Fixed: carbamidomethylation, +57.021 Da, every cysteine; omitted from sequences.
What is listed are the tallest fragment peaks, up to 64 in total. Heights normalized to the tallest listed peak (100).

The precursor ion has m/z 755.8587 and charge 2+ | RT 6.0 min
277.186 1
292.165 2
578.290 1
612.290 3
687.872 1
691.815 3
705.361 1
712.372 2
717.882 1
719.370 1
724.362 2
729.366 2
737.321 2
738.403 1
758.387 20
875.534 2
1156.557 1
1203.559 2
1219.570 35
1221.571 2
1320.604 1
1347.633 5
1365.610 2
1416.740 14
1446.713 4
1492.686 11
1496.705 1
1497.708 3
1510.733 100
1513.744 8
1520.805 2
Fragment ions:
m/z 292.165: b2
m/z 1219.570: y11
m/z 1347.633: y12
Peptide call: YKPM[+15.9949]AEAEDANKK (possible)
Precursor neutral mass: 1509.703 Da

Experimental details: Source organism: Mus musculus. The peptides result from digestion with trypsin. What were the spectra measured on? timsTOF Pro.